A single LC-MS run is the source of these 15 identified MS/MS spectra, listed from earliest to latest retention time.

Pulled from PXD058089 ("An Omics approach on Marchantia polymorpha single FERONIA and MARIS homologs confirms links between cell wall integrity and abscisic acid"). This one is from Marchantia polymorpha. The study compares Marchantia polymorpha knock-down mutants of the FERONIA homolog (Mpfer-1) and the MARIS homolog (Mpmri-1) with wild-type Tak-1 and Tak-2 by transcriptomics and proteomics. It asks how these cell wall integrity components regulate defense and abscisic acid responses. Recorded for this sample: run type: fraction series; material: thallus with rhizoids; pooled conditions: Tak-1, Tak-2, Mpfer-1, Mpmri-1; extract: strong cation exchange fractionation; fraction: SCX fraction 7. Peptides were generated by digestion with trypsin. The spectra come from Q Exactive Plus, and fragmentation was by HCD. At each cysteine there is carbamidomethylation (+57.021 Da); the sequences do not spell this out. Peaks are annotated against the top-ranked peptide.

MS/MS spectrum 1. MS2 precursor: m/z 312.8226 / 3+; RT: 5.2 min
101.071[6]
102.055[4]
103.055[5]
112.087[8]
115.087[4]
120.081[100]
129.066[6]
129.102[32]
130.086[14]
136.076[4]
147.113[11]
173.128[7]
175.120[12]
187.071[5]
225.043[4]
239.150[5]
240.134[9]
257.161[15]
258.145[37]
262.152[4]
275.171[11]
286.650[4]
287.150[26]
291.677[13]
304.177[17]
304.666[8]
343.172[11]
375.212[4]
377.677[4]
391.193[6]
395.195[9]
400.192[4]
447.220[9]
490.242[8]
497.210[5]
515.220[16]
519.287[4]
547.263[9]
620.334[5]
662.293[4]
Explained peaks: 147.113 is y1; 275.171 is y2; 447.220 is y4; 395.195 is y7^2; 304.177 is b2; 375.212 is b3; 490.242 is b4; 547.263 is b5; 662.293 is b6; 129.102 is y1-18; 130.086 is y1-17; 257.161 is y2-18; 258.145 is y2-17; 287.150 is b2-17; 187.071 is internal AD; 343.172 is internal RAD; 400.192 is internal RADG; 101.071 is Q immonium; 112.087 is R-17 immonium; 120.081 is F immonium
Peptide candidates:
#1 FRADGDQK (high)
Formula: C39H61N13O14; Mass error: -0.1 ppm; Protein's organism: Marchantia polymorpha

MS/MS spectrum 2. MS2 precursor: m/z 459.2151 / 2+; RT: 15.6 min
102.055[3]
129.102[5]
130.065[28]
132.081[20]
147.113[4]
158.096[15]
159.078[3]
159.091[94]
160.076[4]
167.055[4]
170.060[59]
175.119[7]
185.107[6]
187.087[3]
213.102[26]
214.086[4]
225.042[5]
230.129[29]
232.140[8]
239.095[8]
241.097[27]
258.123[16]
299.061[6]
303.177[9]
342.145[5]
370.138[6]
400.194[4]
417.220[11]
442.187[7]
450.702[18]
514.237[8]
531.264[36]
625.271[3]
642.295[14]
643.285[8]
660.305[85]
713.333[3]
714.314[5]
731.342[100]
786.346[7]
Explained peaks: 175.119 is y1; 232.140 is y2; 303.177 is y3; 417.220 is y4; 531.264 is y5; 660.305 is y6; 731.342 is y7; 258.123 is b2; 400.194 is y4-17; 514.237 is y5-17; 642.295 is y6-18; 643.285 is y6-17; 713.333 is y7-18; 714.314 is y7-17; 230.129 is a2; 450.702 is precursor-17^2; 102.055 is E immonium; 159.091 is W immonium
Peptide candidates:
#1 WAENNAGR (high)
Formula: C38H56N14O13; Mass error: +0.6 ppm; Protein's organism: Marchantia polymorpha

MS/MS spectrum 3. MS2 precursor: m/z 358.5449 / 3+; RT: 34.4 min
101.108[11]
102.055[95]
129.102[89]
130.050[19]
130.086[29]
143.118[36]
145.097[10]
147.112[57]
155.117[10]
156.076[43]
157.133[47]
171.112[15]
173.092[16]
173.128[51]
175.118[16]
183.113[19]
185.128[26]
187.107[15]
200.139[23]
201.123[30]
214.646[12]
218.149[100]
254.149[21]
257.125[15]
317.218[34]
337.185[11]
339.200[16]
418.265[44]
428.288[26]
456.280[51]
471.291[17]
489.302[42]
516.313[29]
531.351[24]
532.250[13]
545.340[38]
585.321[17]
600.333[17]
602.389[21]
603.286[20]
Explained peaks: 147.112 is y1; 218.149 is y2; 317.218 is y3; 418.265 is y4; 489.302 is y5; 456.280 is b4; 585.321 is b5; 129.102 is y1-18; 130.086 is y1-17; 200.139 is y2-18; 201.123 is y2-17; 471.291 is y5-18; 600.333 is y6-18; 339.200 is b3-18; 101.108 is a1; 428.288 is a4; 102.055 is E immonium
Peptide candidates:
#1 KLDVEATVAK (high)
Formula: C47H84N12O16; Mass error: +0.0 ppm

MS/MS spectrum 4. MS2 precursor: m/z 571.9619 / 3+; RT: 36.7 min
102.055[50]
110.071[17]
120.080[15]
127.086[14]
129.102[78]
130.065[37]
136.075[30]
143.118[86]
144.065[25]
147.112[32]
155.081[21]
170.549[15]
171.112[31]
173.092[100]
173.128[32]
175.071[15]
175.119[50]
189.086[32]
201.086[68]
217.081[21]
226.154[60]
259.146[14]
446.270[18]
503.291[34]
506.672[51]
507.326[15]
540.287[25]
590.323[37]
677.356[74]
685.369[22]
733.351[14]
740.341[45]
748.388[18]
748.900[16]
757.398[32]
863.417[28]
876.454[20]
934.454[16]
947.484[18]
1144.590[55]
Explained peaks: 175.119 is y1; 446.270 is y4; 503.291 is y5; 590.323 is y6; 677.356 is y7; 863.417 is y9; 934.454 is y10; 1144.590 is y12; 685.369 is y14^2; 757.398 is y16^2; 201.086 is b2; 748.388 is y16-18^2; 173.092 is a2; 143.118 is internal GL-28; 171.112 is internal GL; 175.071 is internal SS; 189.086 is internal ES-28; 217.081 is internal ES; 226.154 is internal PK; 507.326 is internal PKPLA; 102.055 is E immonium
Peptide candidates:
#1 AEGSPKPLAGESSGTGLR (high)
Formula: C71H120N22O27; Mass error: -3.2 ppm

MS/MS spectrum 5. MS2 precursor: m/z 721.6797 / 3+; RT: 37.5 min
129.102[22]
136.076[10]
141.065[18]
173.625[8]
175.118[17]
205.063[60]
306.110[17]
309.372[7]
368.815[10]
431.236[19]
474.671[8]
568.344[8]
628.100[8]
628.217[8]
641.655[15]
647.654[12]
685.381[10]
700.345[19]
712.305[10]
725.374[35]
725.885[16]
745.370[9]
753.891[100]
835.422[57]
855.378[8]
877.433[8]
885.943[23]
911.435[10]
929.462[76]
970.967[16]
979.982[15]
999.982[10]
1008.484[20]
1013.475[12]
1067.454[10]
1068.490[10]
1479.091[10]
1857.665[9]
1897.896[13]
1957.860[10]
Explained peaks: 175.118 is y1; 431.236 is y3; 725.374 is y12^2; 753.891 is y13^2; 835.422 is y14^2; 885.943 is y15^2; 929.462 is y16^2; 979.982 is y17^2; 1008.484 is y18^2; 205.063 is b2; 306.110 is b3; 745.370 is y13-17^2; 877.433 is y15-17^2; 970.967 is y17-18^2; 999.982 is y18-17^2; 141.065 is b2-64; 700.345 is precursor-64^3; 136.076 is Y immonium
Peptide candidates:
#1 M(ox)GTSTYGPQRPLSQPDQQR (high)
Formula: C89H143N29O32S; Mass error: -0.1 ppm

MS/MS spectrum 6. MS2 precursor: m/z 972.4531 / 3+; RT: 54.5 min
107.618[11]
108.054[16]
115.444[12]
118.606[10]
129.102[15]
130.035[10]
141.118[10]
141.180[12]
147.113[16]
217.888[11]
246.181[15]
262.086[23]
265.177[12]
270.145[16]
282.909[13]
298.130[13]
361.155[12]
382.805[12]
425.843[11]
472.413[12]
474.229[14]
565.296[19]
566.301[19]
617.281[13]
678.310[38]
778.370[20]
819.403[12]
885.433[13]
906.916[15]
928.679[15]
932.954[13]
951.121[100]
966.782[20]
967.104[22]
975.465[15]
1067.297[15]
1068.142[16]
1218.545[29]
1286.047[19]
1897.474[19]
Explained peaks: 147.113 is y1; 246.181 is y2; 975.465 is y10; 1218.545 is y12; 678.310 is y13^2; 778.370 is y15^2; 262.086 is b2; 361.155 is b3; 906.916 is b16^2; 1286.047 is b24^2; 129.102 is y1-18; 951.121 is precursor-64^3; 966.782 is precursor-17^3
Peptide candidates:
#1 TCVEM(ox)GDKNPIVSIHDQGAGGNCNVVK (fairly high)
Formula: C118H195N37O43S3; Mass error: +0.1 ppm; Protein's organism: Marchantia polymorpha

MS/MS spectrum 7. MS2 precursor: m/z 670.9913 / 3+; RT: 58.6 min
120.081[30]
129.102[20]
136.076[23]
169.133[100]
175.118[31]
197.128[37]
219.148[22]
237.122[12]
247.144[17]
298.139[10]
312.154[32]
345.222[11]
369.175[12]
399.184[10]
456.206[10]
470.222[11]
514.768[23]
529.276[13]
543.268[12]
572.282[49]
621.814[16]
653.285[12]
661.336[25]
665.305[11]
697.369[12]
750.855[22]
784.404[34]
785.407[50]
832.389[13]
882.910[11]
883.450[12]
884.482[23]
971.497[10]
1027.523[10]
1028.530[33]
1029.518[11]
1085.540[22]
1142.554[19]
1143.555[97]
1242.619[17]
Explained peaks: 175.118 is y1; 529.276 is y4; 1085.540 is y9; 543.268 is y9^2; 750.855 is y14^2; 832.389 is y15^2; 882.910 is y16^2; 247.144 is b2; 219.148 is a2; 665.305 is precursor-17^3; 298.139 is internal PEA; 399.184 is internal AETP; 120.081 is F immonium; 136.076 is Y immonium
Peptide candidates:
#1 VFTYGGAETPEAMKPEQR (fairly high)
Formula: C88H135N23O29S; Mass error: +0.2 ppm

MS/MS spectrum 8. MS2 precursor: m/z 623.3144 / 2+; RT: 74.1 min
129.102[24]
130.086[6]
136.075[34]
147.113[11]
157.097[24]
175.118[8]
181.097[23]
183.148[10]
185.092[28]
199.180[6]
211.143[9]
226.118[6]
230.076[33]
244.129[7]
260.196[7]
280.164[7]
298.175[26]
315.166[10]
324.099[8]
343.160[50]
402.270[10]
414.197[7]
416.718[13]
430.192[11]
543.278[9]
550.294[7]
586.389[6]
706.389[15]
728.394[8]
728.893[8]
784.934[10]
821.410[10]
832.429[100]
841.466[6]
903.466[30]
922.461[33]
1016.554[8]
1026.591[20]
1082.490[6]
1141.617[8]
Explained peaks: 175.118 is y1; 832.429 is y7; 416.718 is y7^2; 903.466 is y8; 1016.554 is y9; 230.076 is b2; 343.160 is b3; 414.197 is b4; 315.166 is a3
Peptide candidates:
#1 NDLAPLSWSSR (fairly high)
Formula: C54H84N16O18; Mass error: -0.6 ppm
Probably mixed in: SPLLADKDPSQQAIAALK, charge 3, m/z 622.68; its peaks: 147.113 is y1; 185.092 is b2; 260.196 is y2; 298.175 is b3; 402.270 is y4; 586.389 is y6; 1026.591 is y10; 1141.617 is y11

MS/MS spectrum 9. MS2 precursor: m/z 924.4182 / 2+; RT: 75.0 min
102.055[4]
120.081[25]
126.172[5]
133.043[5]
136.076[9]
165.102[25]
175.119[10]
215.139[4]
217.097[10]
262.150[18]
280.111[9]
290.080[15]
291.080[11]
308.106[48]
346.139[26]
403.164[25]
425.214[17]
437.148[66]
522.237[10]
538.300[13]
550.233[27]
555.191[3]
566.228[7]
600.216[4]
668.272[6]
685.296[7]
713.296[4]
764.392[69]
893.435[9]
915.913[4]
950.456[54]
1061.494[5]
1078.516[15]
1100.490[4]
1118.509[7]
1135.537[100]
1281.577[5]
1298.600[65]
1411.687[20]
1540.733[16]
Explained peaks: 175.119 is y1; 262.150 is y2; 425.214 is y3; 538.300 is y4; 764.392 is y6; 893.435 is y7; 950.456 is y8; 1078.516 is y9; 1135.537 is y10; 1298.600 is y11; 1411.687 is y12; 1540.733 is y13; 308.106 is b2; 437.148 is b3; 550.233 is b4; 713.296 is b5; 1061.494 is y9-17; 1118.509 is y10-17; 1281.577 is y11-17; 280.111 is a2; 522.237 is a4; 685.296 is a5; 290.080 is internal CE; 403.164 is internal CEL; 566.228 is internal CELY; 102.055 is E immonium; 120.081 is F immonium; 133.043 is C(cam) immonium; 136.076 is Y immonium
Peptide candidates:
#1 FCELYGQGEPELYSR (high)
Formula: C82H118N20O27S; Mass error: +1.2 ppm

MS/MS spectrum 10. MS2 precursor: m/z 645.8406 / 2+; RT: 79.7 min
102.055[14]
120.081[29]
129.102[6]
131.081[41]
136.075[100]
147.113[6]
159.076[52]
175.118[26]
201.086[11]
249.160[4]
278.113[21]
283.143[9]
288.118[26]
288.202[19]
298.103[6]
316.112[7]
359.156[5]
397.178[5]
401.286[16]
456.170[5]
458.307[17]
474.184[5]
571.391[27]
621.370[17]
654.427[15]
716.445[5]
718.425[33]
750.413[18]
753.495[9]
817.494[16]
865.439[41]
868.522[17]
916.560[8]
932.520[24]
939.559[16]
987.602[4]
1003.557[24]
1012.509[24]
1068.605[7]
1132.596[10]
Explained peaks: 175.118 is y1; 288.202 is y2; 401.286 is y3; 571.391 is y5; 718.425 is y6; 817.494 is y7; 932.520 is y8; 1003.557 is y9; 1132.596 is y10; 159.076 is b2; 288.118 is b3; 359.156 is b4; 474.184 is b5; 654.427 is y6-64; 753.495 is y7-64; 868.522 is y8-64; 939.559 is y9-64; 1068.605 is y10-64; 456.170 is b5-18; 131.081 is a2; 201.086 is internal AE; 298.103 is internal EAD-18; 316.112 is internal EAD; 102.055 is E immonium
Peptide candidates:
#1 SAEADVM(ox)GLLLR (high)
Formula: C54H95N15O19S; Mass error: +1.3 ppm; Protein's organism: Marchantia polymorpha

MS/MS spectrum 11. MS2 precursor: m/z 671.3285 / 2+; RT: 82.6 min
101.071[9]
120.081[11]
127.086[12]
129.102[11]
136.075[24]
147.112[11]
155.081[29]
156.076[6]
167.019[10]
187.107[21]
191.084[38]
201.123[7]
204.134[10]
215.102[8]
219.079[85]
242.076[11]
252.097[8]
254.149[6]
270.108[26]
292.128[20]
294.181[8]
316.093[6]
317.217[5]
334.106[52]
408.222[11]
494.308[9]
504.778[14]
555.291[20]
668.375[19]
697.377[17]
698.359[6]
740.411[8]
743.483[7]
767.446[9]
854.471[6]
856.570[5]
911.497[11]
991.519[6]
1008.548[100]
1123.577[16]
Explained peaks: 147.112 is y1; 294.181 is y2; 408.222 is y3; 555.291 is y4; 668.375 is y5; 767.446 is y6; 854.471 is y7; 911.497 is y8; 1008.548 is y9; 504.778 is y9^2; 1123.577 is y10; 219.079 is b2; 334.106 is b3; 129.102 is y1-18; 991.519 is y9-17; 155.081 is b2-64; 270.108 is b3-64; 316.093 is b3-18; 191.084 is a2; 187.107 is internal SV; 120.081 is F immonium
Peptide candidates:
#1 M(ox)ADPGSVLFNFK (high)
Formula: C61H92N14O18S; Mass error: -0.8 ppm

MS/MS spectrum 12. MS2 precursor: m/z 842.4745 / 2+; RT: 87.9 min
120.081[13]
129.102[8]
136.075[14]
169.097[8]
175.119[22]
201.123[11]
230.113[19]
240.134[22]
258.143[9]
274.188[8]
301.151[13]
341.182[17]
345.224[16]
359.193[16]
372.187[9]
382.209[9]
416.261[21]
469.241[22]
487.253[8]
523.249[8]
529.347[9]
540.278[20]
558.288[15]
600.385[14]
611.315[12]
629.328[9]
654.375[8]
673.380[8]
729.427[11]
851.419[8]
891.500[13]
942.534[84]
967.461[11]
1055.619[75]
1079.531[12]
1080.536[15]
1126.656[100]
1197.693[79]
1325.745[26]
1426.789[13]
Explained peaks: 175.119 is y1; 274.188 is y2; 345.224 is y3; 416.261 is y4; 529.347 is y5; 600.385 is y6; 729.427 is y7; 942.534 is y9; 1055.619 is y10; 1126.656 is y11; 1197.693 is y12; 1325.745 is y13; 1426.789 is y14; 258.143 is b3; 359.193 is b4; 487.253 is b5; 558.288 is b6; 629.328 is b7; 654.375 is y13-18^2; 240.134 is b3-18; 341.182 is b4-18; 469.241 is b5-18; 540.278 is b6-18; 611.315 is b7-18; 201.123 is internal VT; 230.113 is internal TQ; 301.151 is internal TQA; 372.187 is internal TQAA
Peptide candidates:
#1 ASVTQAALVNEALAAVR (high)
Formula: C72H126N22O24; Mass error: +1.7 ppm; Protein's organism: Marchantia polymorpha

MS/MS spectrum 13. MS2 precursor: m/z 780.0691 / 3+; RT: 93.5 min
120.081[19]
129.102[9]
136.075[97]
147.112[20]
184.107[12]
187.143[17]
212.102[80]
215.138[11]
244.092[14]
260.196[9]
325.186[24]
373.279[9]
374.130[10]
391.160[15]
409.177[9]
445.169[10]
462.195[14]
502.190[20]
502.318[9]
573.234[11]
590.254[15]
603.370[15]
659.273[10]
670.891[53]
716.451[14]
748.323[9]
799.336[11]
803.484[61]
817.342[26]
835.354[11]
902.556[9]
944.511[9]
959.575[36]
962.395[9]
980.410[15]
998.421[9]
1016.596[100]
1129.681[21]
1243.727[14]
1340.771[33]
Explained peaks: 147.112 is y1; 260.196 is y2; 373.279 is y3; 187.143 is y3^2; 502.318 is y4; 603.370 is y5; 716.451 is y6; 803.484 is y7; 902.556 is y8; 959.575 is y9; 1016.596 is y10; 1129.681 is y11; 1243.727 is y12; 1340.771 is y13; 670.891 is y13^2; 244.092 is b2; 391.160 is b3; 462.195 is b4; 590.254 is b6; 748.323 is b8; 835.354 is b9; 998.421 is b10; 129.102 is y1-18; 374.130 is b3-17; 445.169 is b4-17; 502.190 is b5-17; 573.234 is b6-17; 659.273 is b7-18; 817.342 is b9-18; 980.410 is b10-18; 184.107 is internal PN-28; 212.102 is internal PN; 215.138 is internal LT; 325.186 is internal PNL; 120.081 is F immonium; 136.075 is Y immonium
Peptide candidates:
#1 QDFAGASASYPNLGGVSLTELIK (high)
Formula: C104H164N26O35; Mass error: +0.1 ppm

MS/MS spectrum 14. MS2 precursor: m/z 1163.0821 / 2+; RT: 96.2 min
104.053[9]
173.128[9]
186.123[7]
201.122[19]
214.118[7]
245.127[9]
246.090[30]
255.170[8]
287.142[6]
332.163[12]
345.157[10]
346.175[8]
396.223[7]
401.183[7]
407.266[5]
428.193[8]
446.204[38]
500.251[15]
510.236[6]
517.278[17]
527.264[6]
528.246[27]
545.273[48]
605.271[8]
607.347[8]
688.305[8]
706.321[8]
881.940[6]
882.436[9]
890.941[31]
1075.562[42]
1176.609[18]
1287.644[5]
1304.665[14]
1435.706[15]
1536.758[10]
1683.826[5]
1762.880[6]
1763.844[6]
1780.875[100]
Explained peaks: 407.266 is y3; 607.347 is y5; 1075.562 is y9; 1176.609 is y10; 1304.665 is y11; 1435.706 is y12; 1536.758 is y13; 1683.826 is y14; 1780.875 is y15; 890.941 is y15^2; 201.122 is b2; 332.163 is b3; 446.204 is b4; 545.273 is b5; 1287.644 is y11-17; 1762.880 is y15-18; 1763.844 is y15-17; 881.940 is y15-18^2; 882.436 is y15-17^2; 428.193 is b4-18; 527.264 is b5-18; 528.246 is b5-17; 173.128 is a2; 517.278 is a5; 186.123 is internal NV-28; 214.118 is internal NV; 245.127 is internal PF; 246.090 is internal MN; 345.157 is internal MNV; 346.175 is internal PFT; 605.271 is internal PFTMQ; 706.321 is internal PFTMQT; 104.053 is M immonium
Peptide candidates:
#1 SLMNVPFTMQTPELEAEFIK (high)
Formula: C105H165N23O32S2; Mass error: +2.8 ppm

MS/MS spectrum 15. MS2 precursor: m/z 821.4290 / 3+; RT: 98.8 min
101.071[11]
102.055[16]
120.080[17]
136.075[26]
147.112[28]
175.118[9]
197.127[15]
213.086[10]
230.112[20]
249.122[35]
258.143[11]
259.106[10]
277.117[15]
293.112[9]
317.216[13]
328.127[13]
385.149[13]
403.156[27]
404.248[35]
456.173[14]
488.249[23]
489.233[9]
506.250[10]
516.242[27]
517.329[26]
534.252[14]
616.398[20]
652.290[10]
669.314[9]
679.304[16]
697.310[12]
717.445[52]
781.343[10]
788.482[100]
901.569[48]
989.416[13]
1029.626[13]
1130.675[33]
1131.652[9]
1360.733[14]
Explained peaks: 147.112 is y1; 317.216 is y3; 404.248 is y4; 517.329 is y5; 616.398 is y6; 717.445 is y7; 788.482 is y8; 901.569 is y9; 1029.626 is y10; 1130.675 is y11; 277.117 is b2; 534.252 is b5; 697.310 is b6; 989.416 is b8; 259.106 is b2-18; 403.156 is b4-18; 516.242 is b5-18; 679.304 is b6-18; 102.055 is a1; 249.122 is a2; 230.112 is internal TQ; 258.143 is internal SGI; 293.112 is internal YE; 456.173 is internal YYE; 101.071 is Q immonium; 120.080 is F immonium; 136.075 is Y immonium
Peptide candidates:
#1 EFSGIYYELTETQLATVISAVK (high)
Formula: C113H176N24O37; Mass error: +1.0 ppm